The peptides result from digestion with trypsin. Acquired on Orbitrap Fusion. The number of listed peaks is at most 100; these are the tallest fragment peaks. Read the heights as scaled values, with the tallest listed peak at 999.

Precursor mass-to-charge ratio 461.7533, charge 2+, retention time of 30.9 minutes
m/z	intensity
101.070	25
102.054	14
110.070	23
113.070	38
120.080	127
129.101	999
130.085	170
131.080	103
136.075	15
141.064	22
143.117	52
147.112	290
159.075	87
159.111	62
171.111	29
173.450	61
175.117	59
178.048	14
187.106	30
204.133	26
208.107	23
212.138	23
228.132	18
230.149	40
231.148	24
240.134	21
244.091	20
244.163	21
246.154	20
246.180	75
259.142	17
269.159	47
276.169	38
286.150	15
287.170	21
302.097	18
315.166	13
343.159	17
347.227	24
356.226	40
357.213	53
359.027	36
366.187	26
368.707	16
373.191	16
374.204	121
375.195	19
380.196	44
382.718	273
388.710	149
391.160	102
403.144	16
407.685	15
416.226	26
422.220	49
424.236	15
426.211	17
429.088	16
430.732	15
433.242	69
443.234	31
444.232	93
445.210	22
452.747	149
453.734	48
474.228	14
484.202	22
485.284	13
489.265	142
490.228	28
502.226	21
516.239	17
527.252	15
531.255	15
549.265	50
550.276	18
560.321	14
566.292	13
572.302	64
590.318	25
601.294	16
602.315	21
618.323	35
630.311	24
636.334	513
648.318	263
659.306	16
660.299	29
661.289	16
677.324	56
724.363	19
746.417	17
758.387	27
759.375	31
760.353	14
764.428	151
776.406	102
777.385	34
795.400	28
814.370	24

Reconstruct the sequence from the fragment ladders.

For the precursor at m/z 461.7533 in charge state 2+, the neutral mass is 921.492 Da.

y series | from C-terminus | start H2O + H+ (19.018):
y1 147.112: +128.094 = K
y2 246.180: +99.068 = V
y4 489.265: +243.085 = maybe D + Q, or E + N, or G + W; order not shown
y5 636.334: +147.069 = F
y6 764.428: +128.094 = K
Whole peptide (MH+) minus the last y ion: 158.07 = maybe A + S, or G + T; order not shown

Beginning at a proton (1.007), read the b ions from the N-terminus:
b2 159.075: +158.068 = maybe A + S, or G + T; order not shown
b3 287.170: +128.095 = K
b5 549.265: +262.095 = maybe D + F, or M + M; order not shown
b6 677.324: +128.059 = Q
From the final b ion to the full peptide (MH+, water subtracted): 227.16 = maybe K + V; order not shown

Given the precursor mass, the b ion at 549.265 and the y ion at 489.265 break bonds that are 115.02 apart: D

Combined: <158.068>KFDQVK. These steps give only the mass of each gap.

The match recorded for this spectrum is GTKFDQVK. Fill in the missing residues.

158.068: GT, 158.069 by calculation
Whole peptide: calculated 921.492 Da, measured 921.492.

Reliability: 0.99
Annotation:
147.112	y1
246.180	y2
489.265	y4
636.334	y5
764.428	y6
382.718	y6++
433.242	y7++
159.075	b2
287.170	b3
549.265	b5
677.324	b6
129.101	y1-H2O
130.085	y1-NH3
356.226	y3-H2O
357.213	y3-NH3
618.323	y5-H2O
746.417	y6-H2O
374.204	y6-NH3++
424.236	y7-H2O++
141.064	b2-H2O
269.159	b3-H2O
416.226	b4-H2O
531.255	b5-H2O
659.306	b6-H2O
660.299	b6-NH3
758.387	b7-H2O
131.080	a2
452.747	parent-H2O++
212.138	internal-TK-H2O
228.132	internal-QV
230.149	internal-TK
244.091	internal-DQ
276.169	internal-KF
343.159	internal-DQV
391.160	internal-FDQ
490.228	internal-FDQV
101.070	immonium Q
120.080	immonium F